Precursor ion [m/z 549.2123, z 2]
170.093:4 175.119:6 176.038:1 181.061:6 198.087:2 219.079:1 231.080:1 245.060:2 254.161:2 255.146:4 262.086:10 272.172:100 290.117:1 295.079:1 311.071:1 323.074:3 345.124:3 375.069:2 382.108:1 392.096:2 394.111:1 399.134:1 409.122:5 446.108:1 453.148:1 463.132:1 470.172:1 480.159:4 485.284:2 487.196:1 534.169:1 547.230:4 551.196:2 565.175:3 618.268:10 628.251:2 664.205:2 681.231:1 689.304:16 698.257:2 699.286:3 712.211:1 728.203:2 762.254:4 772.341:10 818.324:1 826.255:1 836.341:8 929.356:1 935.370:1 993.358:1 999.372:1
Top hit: NM[Oxidation]M[Oxidation]AAC[Carbamidomethyl]DPR
Estimated probability: 0.99
Chemical formula: C40H68N14O16S3 | Monoisotopic mass: 1096.4100 Da | Matched intensity: 81% | Cleavages seen: 6 of 8 | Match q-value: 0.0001 | Neutral mass: 1096.410 Da | Order taken from the database: N1-M2, C6-D7
Identified fragments:
| m/z | ion |
|---|---|
| 272.172 | y2 |
| 689.304 | y6 |
| 262.086 | b2 |
| 772.341 | y7-CH4SO |
| 618.268 | y5 |
| 836.341 | y7 |
| 175.119 | y1 |
| 409.122 | b3 |
| 547.230 | y4 |
| 480.159 | b4 |
| 762.254 | b7-CH4SO |
| 255.146 | y2-NH3 |
| 345.124 | b3-CH4SO |
| 245.060 | b2-NH3 |
| 392.096 | b3-NH3 |
| 198.087 | b2-CH4SO |
| 551.196 | b5 |
| 254.161 | y2-H2O |
| 826.255 | b7 |
| 295.079 | internal M[Oxidation]M[Oxidation] |
| 487.196 | b5-CH4SO |
| 290.117 | internal M[Oxidation]AA |
| 818.324 | y7-H2O |
| 219.079 | internal M[Oxidation]A |
| 463.132 | b4-NH3 |
| 534.169 | b5-NH3 |

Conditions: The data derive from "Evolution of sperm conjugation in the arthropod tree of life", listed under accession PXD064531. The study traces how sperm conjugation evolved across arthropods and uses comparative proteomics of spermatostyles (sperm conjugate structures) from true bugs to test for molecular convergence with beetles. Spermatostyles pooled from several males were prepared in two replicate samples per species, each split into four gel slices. Experimental condition: organism: Cuerna striata; material: spermatostyles (pooled from several males); extract: SDS-PAGE gel slice, in-gel tryptic digest; fraction: gel slice 3. Proteolysis: trypsin. The mass spectrometer used for acquisition was Orbitrap Fusion Lumos.